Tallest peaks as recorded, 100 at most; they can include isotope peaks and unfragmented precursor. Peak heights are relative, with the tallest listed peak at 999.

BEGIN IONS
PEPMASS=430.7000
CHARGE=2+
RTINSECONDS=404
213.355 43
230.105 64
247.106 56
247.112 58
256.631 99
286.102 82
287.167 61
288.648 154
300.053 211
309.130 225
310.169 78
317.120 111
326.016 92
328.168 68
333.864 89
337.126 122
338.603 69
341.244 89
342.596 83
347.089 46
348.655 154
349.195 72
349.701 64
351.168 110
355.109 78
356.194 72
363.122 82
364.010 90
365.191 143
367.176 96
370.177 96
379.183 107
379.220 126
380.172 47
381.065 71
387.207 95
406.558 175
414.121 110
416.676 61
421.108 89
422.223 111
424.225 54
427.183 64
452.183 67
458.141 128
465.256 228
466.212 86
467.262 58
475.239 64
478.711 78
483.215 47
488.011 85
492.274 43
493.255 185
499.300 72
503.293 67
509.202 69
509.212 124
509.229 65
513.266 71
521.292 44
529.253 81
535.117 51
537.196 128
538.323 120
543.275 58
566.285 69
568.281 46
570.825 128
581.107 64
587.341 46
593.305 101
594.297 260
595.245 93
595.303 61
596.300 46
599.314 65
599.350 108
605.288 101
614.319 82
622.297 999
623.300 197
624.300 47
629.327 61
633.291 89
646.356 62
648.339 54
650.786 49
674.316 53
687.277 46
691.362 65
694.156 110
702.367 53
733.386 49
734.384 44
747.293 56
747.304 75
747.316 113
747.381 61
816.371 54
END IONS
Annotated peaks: 747.304 = y8 | 365.191 = b4 | 422.223 = b5 | 493.255 = b6 | 622.297 = b7 | 475.239 = b6-H2O | 465.256 = a6 | 594.297 = a7 | 595.303 = a7 iso1 | 623.300 = b7 iso1 | 624.300 = b7 iso2
Likeliest peptide: IGGHGAEYG - 0.95
Molecular formula: C37H53N11O13
Error: +3.5 ppm
Explained intensity: 24%
Observed mass: 859.385 Da
Order not shown by the fragments: G2-H4, Y8-G9

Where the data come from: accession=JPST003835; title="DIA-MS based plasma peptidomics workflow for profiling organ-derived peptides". organism=Mus musculus. Sample conditions: material: plasma; extract: endogenous peptide extract. The peptides were not produced by a protease digestion step. Data acquired on timsTOF HT.